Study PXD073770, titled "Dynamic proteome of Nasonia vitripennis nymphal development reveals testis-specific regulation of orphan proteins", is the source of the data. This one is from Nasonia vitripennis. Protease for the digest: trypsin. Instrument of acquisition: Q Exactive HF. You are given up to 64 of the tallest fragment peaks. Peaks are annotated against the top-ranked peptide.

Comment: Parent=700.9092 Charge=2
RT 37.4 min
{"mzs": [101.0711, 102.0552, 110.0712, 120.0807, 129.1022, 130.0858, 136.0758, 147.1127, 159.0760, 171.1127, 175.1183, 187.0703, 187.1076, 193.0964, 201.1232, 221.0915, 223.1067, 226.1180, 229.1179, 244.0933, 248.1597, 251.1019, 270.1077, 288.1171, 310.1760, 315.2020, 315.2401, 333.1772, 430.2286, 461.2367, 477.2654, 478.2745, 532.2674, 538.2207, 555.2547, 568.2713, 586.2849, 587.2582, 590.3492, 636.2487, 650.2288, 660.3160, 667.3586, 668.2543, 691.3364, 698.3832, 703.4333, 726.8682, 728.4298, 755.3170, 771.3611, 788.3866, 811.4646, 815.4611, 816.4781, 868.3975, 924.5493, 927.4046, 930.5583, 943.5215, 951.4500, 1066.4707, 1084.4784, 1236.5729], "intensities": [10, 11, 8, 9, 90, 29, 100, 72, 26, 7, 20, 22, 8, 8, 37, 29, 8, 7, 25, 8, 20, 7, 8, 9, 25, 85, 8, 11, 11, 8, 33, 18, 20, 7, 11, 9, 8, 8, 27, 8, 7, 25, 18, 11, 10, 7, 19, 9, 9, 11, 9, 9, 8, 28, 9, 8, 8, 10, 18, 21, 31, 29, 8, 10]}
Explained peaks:
imm(Q)	101.0711
y1-H2O	129.1022
y1-NH3	130.0858
y1	147.1127
b2-H2O	226.1180
y2	248.1597
a3	315.2020
y4	477.2654
b5-NH3	568.2713
y5	590.3492
b6	698.3832
y6	703.4333
b7	811.4646
b8	924.5493
y8	930.5583
Putative peptide: KDVQNLIITQTK (prob. 99%)
Elemental formula: C61H109N17O20 | Precursor mass error: +0.3 ppm | Backbone bonds with an ion: 6 of 11 | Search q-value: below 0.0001 | Source protein: Aldehyde dehydrogenase domain-containing protein (100113596, A0A7M7QCP6) | Measured neutral mass: 1399.804 Da | Residues whose order the peaks leave open: K1-Q4, N5-L6, T9-Q10
Likely interfering peptide: YGLDYQQAQGEK (2+), giving b2 221.0915, y3 333.1772, y4 461.2367, y5 532.2674, y7 788.3866, y8 951.4500, y9 1066.4707